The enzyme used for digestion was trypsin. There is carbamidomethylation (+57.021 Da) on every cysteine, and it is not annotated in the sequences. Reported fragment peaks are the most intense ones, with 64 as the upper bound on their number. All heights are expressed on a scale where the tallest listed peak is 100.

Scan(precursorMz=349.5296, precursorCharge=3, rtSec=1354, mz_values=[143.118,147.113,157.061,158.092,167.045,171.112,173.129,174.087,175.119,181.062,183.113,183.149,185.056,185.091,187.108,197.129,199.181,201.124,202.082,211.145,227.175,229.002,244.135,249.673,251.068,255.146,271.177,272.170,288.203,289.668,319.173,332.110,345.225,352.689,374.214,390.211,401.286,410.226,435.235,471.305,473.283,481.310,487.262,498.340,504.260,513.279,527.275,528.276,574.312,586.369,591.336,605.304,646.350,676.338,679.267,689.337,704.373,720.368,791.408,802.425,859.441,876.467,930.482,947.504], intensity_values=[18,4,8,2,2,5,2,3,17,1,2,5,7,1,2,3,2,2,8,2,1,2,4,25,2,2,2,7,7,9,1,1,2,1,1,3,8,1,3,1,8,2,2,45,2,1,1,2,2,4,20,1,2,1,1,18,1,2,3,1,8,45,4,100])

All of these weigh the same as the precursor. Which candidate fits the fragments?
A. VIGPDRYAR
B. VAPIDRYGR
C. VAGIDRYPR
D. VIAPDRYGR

C (VAGIDRYPR).

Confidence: almost certain
Marked peaks:
143.118	a2
158.092	y1-NH3
171.112	b2
175.119	y1
255.146	y2-NH3
272.170	y2
410.226	y6 2+
435.235	y3
574.312	y4-NH3
591.336	y4
689.337	y5-NH3
802.425	y6-NH3
859.441	y7-NH3
876.467	y7
930.482	y8-NH3
947.504	y8